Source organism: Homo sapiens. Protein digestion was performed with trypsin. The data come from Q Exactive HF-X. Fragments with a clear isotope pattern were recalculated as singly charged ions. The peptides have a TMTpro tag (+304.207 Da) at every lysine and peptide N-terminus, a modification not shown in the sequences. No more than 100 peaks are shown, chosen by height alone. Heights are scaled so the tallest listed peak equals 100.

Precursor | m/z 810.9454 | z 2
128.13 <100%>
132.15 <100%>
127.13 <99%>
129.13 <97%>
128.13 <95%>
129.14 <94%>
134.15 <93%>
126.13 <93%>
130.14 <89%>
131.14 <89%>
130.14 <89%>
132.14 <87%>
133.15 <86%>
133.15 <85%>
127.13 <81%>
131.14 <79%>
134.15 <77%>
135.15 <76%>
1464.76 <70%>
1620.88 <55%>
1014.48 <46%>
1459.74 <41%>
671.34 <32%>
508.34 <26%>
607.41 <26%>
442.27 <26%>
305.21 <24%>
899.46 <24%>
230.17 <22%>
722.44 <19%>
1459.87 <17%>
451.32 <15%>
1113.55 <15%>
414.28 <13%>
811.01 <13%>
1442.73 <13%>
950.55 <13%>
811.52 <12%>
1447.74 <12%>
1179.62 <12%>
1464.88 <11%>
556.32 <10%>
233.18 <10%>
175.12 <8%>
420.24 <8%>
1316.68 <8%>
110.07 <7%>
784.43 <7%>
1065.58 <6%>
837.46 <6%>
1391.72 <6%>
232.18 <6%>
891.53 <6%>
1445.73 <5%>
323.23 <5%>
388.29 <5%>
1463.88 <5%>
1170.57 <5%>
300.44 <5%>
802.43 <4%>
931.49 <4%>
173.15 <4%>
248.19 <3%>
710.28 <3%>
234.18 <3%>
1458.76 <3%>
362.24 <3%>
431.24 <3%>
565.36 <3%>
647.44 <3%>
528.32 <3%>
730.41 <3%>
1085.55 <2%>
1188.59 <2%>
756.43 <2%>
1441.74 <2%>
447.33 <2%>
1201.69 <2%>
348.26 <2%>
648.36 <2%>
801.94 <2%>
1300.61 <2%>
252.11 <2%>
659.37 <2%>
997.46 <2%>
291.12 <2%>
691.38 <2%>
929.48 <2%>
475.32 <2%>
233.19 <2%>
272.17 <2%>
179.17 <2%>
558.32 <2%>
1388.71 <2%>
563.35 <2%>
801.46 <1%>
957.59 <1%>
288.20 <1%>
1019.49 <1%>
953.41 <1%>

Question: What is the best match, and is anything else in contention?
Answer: HNDLDDVGK (near certain)

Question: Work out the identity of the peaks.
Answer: 110.07 (H immonium); 126.13 (tag reporter); 127.13 (tag reporter); 127.13 (tag reporter); 128.13 (tag reporter); 128.13 (tag reporter); 129.13 (tag reporter); 129.14 (tag reporter); 130.14 (tag reporter); 130.14 (tag reporter); 131.14 (tag reporter); 131.14 (tag reporter); 132.14 (tag reporter); 132.15 (tag reporter); 133.15 (tag reporter); 133.15 (tag reporter); 134.15 (tag reporter); 134.15 (tag reporter); 135.15 (tag reporter); 305.21 (tag ion); 414.28 (a1); 442.27 (b1); 451.32 (y1); 508.34 (y2); 528.32 (a2); 556.32 (b2); 607.41 (y3); 671.34 (b3); 722.44 (y4); 756.43 (a4); 784.43 (b4); 801.94 (parent-H2O++); 802.43 (parent-NH3++); 837.46 (y5); 899.46 (b5); 950.55 (y6); 997.46 (b6-NH3); 1014.48 (b6); 1065.58 (y7); 1085.55 (a7); 1113.55 (b7); 1170.57 (b8); 1179.62 (y8); 1620.88 (parent)